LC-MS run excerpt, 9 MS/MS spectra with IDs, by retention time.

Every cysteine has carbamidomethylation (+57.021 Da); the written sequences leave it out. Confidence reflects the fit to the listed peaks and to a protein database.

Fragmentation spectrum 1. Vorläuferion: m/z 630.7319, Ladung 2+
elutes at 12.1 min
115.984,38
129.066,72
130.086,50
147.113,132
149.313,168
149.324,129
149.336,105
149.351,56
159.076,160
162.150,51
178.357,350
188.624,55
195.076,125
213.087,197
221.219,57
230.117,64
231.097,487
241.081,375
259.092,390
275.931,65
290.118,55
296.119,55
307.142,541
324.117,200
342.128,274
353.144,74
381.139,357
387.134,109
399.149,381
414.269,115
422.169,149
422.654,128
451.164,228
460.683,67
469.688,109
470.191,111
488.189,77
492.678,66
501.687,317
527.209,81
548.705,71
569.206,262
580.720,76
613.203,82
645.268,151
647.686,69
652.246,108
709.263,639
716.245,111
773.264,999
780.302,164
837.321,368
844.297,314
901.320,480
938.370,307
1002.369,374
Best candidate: EETGAGM[+15.9949]M[+15.9949]DCK (confident)
Matched intensity: 75% | Bond coverage: 9 of 10 | Precursor neutral mass: 1259.449 Da
Assigned peaks:
  147.113 y1
  307.142 y2
  422.169 y3
  569.206 y4
  716.245 y5
  773.264 y6
  387.134 y6^2
  844.297 y7
  422.654 y7^2
  901.320 y8
  451.164 y8^2
  1002.369 y9
  501.687 y9^2
  259.092 b2
  130.086 y1-17
  290.118 y2-17
  652.246 y5-64
  709.263 y6-64
  780.302 y7-64
  837.321 y8-64
  938.370 y9-64
  469.688 y9-64^2
  492.678 y9-18^2
  241.081 b2-18
  342.128 b3-18
  399.149 b4-18
  470.191 b5-18
  527.209 b6-18
  231.097 a2
  129.066 int(GA)
  159.076 int(TG)

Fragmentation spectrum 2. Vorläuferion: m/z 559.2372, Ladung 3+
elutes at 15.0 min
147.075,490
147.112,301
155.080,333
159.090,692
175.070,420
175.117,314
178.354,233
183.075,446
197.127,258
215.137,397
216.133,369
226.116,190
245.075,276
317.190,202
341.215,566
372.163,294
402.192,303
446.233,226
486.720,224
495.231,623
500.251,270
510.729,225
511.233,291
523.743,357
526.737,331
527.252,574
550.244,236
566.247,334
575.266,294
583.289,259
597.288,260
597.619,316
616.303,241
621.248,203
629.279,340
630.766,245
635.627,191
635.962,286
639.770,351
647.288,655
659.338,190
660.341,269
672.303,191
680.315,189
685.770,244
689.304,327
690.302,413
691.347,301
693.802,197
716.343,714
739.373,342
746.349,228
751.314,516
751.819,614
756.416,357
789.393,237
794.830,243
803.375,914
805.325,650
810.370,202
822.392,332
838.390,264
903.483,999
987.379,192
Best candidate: SSDEAAKEEESHDEL (probable)
Matched intensity: 15% | Bond coverage: 5 of 14 | Precursor neutral mass: 1674.690 Da
Assigned peaks:
  987.379 y8
  629.279 y11^2
  693.802 y12^2
  751.314 y13^2
  794.830 y14^2
  175.070 b2
  689.304 b7
  147.075 a2
  751.819 y13^2 13C

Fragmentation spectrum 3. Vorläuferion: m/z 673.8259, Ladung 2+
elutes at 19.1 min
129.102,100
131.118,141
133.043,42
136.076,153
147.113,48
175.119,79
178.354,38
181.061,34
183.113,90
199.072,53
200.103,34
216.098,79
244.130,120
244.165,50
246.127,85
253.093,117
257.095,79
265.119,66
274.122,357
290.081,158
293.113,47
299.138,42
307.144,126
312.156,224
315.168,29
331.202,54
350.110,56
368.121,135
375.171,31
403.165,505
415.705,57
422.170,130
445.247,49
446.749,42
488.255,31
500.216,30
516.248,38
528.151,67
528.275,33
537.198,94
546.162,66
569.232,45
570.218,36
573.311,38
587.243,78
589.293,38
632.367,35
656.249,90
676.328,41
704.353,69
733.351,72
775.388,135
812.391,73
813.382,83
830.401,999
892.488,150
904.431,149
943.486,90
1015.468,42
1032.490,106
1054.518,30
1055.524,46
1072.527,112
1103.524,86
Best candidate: SGVAQEAMQNGVR (probable)
Matched intensity: 14% | Bond coverage: 8 of 12 | Precursor neutral mass: 1345.637 Da
Assigned peaks:
  175.119 y1
  445.247 y4
  573.311 y5
  704.353 y6
  775.388 y7
  904.431 y8
  1032.490 y9
  1103.524 y10
  244.130 b3
  315.168 b4
  1015.468 y9-17
Likely also present: LCELPGSGSNSPK (2+), giving y1 147.113, y2 244.165, b2 274.122, b3 403.165, b4 516.248, y6 589.293, y7 676.328, y8 733.351, y9 830.401, y10 943.486, y11 1072.527

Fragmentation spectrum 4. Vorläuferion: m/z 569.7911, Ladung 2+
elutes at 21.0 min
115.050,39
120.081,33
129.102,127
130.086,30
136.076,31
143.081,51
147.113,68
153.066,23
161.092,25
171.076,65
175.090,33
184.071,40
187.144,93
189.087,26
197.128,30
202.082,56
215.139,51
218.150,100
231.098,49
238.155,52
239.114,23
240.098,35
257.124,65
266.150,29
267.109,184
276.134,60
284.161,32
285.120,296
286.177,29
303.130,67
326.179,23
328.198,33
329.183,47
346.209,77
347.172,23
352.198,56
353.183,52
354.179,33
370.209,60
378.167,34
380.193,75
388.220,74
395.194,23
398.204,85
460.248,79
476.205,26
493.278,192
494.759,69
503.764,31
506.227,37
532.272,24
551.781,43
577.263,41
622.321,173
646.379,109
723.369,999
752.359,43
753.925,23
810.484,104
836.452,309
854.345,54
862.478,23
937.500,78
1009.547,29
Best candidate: GGSTITEFQAK (confident)
Matched intensity: 70% | Bond coverage: 9 of 10 | Precursor neutral mass: 1137.568 Da
Assigned peaks:
  147.113 y1
  218.150 y2
  346.209 y3
  493.278 y4
  622.321 y5
  723.369 y6
  836.452 y7
  937.500 y8
  115.050 b2
  202.082 b3
  303.130 b4
  129.102 y1-18
  130.086 y1-17
  328.198 y3-18
  329.183 y3-17
  353.183 y6-18^2
  460.248 y8-18^2
  503.764 y9-18^2
  532.272 y10-18^2
  184.071 b3-18
  285.120 b4-18
  398.204 b5-18
  161.092 int(ST-28)
  171.076 int(ST-18)
  187.144 int(TI-28)
  189.087 int(ST)
  197.128 int(TI-18)
  215.139 int(TI)
  231.098 int(TE)
  276.134 int(FQ)
  347.172 int(FQA)
  378.167 int(TEF)
  506.227 int(TEFQ)
  120.081 imm F

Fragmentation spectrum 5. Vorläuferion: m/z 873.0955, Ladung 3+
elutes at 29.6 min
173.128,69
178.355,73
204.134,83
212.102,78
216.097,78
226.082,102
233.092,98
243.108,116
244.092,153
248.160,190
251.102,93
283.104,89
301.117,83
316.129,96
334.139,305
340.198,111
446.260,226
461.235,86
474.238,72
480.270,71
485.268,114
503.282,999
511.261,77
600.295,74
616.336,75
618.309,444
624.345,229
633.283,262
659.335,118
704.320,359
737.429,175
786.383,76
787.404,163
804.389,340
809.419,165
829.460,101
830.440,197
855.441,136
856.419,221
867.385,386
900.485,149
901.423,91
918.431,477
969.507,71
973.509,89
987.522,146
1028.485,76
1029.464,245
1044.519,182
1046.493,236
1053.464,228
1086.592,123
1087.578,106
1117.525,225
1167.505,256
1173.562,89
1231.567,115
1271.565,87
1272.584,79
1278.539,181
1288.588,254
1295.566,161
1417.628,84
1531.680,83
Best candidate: IPNKGNIYSVNEGNAQNWDGPTTK (confident)
Matched intensity: 56% | Bond coverage: 16 of 23 | Precursor neutral mass: 2616.265 Da
Assigned peaks:
  248.160 y2
  446.260 y4
  503.282 y5
  618.309 y6
  804.389 y7
  918.431 y8
  1046.493 y9
  1117.525 y10
  1231.567 y11
  1288.588 y12
  1417.628 y13
  1531.680 y14
  624.345 b6
  737.429 b7
  900.485 b8
  987.522 b9
  1086.592 b10
  485.268 y5-18
  600.295 y6-18
  1028.485 y9-18
  1029.464 y9-17
  1271.565 y12-17
  969.507 b9-18
  212.102 int(PN)
  216.097 int(NE-28)
  226.082 int(NE-18)
  233.092 int(YS-18)
  243.108 int(QN)
  244.092 int(NE)
  251.102 int(YS)
  340.198 int(PNK)
  511.261 int(PNKGN)

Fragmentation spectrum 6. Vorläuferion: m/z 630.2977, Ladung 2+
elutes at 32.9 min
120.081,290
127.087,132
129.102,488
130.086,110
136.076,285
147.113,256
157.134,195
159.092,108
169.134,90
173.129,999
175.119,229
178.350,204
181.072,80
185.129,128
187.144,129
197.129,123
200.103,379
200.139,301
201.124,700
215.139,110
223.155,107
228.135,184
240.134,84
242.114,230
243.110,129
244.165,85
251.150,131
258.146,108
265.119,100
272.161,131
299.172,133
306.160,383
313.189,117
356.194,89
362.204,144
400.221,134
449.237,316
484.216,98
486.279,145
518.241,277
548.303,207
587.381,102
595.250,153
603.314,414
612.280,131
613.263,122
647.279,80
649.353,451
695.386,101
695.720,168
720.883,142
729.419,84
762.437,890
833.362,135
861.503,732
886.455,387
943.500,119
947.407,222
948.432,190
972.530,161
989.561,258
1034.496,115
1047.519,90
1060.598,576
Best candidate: ALQNWEPDMR (probable)
Matched intensity: 13% | Bond coverage: 7 of 9 | Precursor neutral mass: 1258.581 Da
Assigned peaks:
  175.119 y1
  306.160 y2
  518.241 y4
  647.279 y5
  833.362 y6
  947.407 y7
  185.129 b2
  313.189 b3
  157.134 a2
  159.092 imm W
Likely also present: SIAQVLTVSSQK (2+), giving y1 147.113, b2 201.124, b3 272.161, y3 362.204, b4 400.221, y4 449.237, y5 548.303, y6 649.353, y7 762.437, y8 861.503, y9 989.561, y10 1060.598

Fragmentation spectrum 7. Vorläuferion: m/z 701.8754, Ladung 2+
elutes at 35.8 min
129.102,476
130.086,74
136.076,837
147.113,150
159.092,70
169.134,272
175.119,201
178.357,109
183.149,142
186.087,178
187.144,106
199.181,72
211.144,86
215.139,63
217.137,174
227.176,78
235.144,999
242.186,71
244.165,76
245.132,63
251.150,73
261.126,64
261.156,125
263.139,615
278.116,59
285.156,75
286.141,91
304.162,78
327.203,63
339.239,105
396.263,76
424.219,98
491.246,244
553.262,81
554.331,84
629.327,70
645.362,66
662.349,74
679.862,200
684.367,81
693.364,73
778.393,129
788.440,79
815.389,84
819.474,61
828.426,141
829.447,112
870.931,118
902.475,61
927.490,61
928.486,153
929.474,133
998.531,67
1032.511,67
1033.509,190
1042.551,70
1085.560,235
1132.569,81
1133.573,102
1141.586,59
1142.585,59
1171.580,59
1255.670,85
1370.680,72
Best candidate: TIRDEGIGSLWR (probable)
Matched intensity: 10% | Bond coverage: 6 of 11 | Precursor neutral mass: 1401.736 Da
Assigned peaks:
  175.119 y1
  788.440 y7
  1032.511 y9
  215.139 b2
  929.474 b9
  1042.551 b10
  1171.580 y10-17
  187.144 a2
  693.364 parent-17^2
  159.092 imm W
Likely also present: VYVGQGQDGISAVKFEYNK (3+), giving y1 147.113, y2 261.156, b2 263.139, y3 424.219, y4 553.262, y6 828.426, y7 927.490, y8 998.531, y9 1085.560, y11 1255.670

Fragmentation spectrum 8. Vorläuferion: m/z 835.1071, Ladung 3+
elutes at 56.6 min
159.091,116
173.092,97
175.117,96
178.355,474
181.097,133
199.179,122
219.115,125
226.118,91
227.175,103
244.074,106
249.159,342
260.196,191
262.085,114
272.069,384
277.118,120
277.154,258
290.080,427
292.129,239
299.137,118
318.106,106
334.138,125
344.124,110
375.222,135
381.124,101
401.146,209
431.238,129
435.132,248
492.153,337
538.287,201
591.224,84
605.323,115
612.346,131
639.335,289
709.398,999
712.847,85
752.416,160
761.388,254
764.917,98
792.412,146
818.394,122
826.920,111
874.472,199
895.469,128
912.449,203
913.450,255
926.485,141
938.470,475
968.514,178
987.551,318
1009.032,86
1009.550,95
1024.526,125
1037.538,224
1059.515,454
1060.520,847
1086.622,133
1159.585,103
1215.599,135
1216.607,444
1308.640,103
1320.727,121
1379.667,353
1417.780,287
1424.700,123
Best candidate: LYYQFELEPPHVLITATAAGNR (probable)
Matched intensity: 26% | Bond coverage: 10 of 21 | Precursor neutral mass: 2502.299 Da
Assigned peaks:
  175.117 y1
  761.388 y8
  874.472 y9
  987.551 y10
  1086.622 y11
  612.346 y12^2
  1320.727 y13
  1417.780 y14
  709.398 y14^2
  968.514 y18^2
  277.154 b2
  764.917 y15-18^2
  249.159 a2
  431.238 int(PPHV)
Likely also present: ECYGVFCLTYDLK (2+), giving y2 260.196, b2 290.080, y3 375.222, y4 538.287, y5 639.335, y6 752.416, y7 912.449, y8 1059.515, y10 1215.599

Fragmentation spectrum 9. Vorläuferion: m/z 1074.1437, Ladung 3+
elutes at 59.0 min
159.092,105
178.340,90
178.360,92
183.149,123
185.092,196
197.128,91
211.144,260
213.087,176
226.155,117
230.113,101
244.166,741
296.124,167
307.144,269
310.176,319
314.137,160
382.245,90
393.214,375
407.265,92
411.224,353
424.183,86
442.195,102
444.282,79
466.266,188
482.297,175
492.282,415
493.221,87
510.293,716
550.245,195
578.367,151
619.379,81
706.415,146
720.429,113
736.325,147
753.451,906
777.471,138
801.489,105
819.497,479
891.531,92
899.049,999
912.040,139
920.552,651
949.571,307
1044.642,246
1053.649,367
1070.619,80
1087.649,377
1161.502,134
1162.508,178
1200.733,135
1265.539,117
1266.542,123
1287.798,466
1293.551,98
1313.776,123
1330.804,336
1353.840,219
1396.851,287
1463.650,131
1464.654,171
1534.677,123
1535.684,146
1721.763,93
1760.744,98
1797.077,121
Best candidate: DPTQQTAIDNFMVHELDGTQNEWGWCK (probable)
Matched intensity: 13% | Bond coverage: 8 of 26 | Precursor neutral mass: 3219.409 Da
Assigned peaks:
  307.144 y2
  493.221 y3
  550.245 y4
  736.325 y5
  1265.539 y10
  213.087 b2
  314.137 b3
  442.195 b4
  296.124 b3-18
  424.183 b4-18
  185.092 a2
  159.092 imm W
  1266.542 y10 13C

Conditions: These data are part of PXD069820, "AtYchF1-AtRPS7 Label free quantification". Organism of origin: Arabidopsis thaliana. Label-free proteomics of Arabidopsis seedlings overexpressing AtYchF1 or AtRPS7 in their respective knockdown mutant backgrounds. Lines expressing interaction-deficient mutant forms are included to assess the functional significance of the YchF1–RPS7 interaction, with Columbia wild type as a control. Sample details: material: whole seedlings; time: 11 days old. Digest: trypsin. Acquisition details: instrument Orbitrap Fusion Lumos, fragmentation HCD.